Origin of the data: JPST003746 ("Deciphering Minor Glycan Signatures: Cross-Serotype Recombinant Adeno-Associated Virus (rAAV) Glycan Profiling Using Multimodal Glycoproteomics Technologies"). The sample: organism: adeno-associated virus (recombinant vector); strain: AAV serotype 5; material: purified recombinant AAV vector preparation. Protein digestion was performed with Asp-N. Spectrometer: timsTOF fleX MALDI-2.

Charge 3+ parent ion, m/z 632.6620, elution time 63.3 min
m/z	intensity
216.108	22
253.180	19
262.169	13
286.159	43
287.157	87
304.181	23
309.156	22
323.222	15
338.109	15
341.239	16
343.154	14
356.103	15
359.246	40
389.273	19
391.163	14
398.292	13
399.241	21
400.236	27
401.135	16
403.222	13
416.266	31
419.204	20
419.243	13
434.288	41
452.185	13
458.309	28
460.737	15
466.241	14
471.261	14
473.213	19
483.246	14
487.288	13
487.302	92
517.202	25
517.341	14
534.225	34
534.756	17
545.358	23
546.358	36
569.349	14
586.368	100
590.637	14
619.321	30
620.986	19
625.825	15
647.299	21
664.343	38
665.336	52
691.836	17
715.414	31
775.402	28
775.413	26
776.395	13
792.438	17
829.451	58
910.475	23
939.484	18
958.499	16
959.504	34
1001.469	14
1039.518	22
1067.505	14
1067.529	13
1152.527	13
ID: DDFRLKYENEVALRQ, probability 99%
Chemical formula: C83H130N24O27 | Precursor error: +5.5 ppm | Matched intensity: 36% | Precursor neutral mass: 1894.964 Da | Order not fixed by the main ion series: D1-R4, L5-K6, L13-Q15
Peak assignments: 416.27 y(3) +LRQ; 487.30 y(4) +A; 586.37 y(5) +V; 715.41 y(6) +E; 829.45 y(7) +N; 958.50 y(8) +E; 534.23 b(4); 775.41 b(6) +LK; 1067.51 b(8) +YE; 399.24 y(3)-NH3; 569.35 y(5)-NH3; 517.20 b(4)-NH3; 460.74 b(7)-H2O²⁺; 647.30 b(10)-NH3²⁺; 1039.52 a(8); 398.29 internal-RLK; 419.20 internal-DFR; 545.36 internal-FRLK